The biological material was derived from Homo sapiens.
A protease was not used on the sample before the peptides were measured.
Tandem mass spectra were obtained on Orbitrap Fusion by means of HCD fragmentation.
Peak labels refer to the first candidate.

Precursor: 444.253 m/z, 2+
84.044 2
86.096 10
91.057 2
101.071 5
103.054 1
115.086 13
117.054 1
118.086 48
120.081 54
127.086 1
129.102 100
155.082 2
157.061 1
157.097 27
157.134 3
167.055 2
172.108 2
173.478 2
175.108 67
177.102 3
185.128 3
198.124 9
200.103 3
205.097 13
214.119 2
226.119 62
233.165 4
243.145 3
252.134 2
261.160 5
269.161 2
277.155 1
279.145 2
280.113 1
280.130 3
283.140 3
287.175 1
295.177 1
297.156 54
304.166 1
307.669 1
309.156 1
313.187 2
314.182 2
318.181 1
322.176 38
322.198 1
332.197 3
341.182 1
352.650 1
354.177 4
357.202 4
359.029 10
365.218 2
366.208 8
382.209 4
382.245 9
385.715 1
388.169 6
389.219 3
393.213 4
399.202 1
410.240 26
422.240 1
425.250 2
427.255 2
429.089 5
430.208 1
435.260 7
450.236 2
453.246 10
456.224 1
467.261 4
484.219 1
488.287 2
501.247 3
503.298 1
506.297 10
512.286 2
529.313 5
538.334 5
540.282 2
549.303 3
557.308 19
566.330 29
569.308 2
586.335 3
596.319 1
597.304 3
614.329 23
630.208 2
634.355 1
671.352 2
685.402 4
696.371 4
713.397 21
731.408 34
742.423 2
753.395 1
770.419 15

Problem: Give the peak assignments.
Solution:
m/z 129.102: a2
m/z 175.108: y2
m/z 226.119: internal PQ
m/z 297.156: internal PQA
m/z 120.081: imm(F)
m/z 118.086: y1
m/z 322.176: y3
m/z 731.408: y7
m/z 566.330: b6
m/z 157.097: b2
m/z 410.240: internal PQAL
m/z 614.329: internal PQALFG
m/z 713.397: b7
m/z 557.308: internal PQALF
m/z 770.419: b8
m/z 205.097: internal FG
m/z 453.246: b5
m/z 86.096: imm(L/I)
m/z 506.297: y5
m/z 198.124: internal PQ-CO
m/z 435.260: y4
m/z 261.160: internal LF
m/z 101.071: imm(Q)
m/z 538.334: a6
m/z 233.165: internal LF-CO
m/z 382.209: b4
m/z 685.402: a7
m/z 696.371: b7-NH3
m/z 200.103: internal QA
m/z 177.102: internal FG-CO
m/z 332.197: internal ALF
m/z 185.128: internal AL
m/z 549.303: b6-NH3
m/z 389.219: internal ALFG
m/z 157.134: internal AL-CO
m/z 313.187: internal QAL
m/z 172.108: internal QA-CO
m/z 742.423: a8
m/z 84.044: imm(Q-NH3)
m/z 425.250: a5
m/z 634.355: y6
m/z 318.181: internal LFG
m/z 304.166: y3-H2O
m/z 753.395: b8-NH3

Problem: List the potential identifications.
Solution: GVPQALFGV
Conf.: near certain, 99%

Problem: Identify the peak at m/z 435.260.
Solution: m/z 435.260 is assigned as y4, that is, the last 4 residues (LFGV), charge 1+.

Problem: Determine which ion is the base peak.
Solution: The peak at m/z 129.102 is assigned to a2, which represents the first 2 residues (GV), charge 1+, minus CO.

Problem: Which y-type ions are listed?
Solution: y1, y2, y3, y4, y5, y6 and y7.

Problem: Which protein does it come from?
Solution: Condensin complex subunit 1 (NCAPD2, Q15021), residues 667 to 675.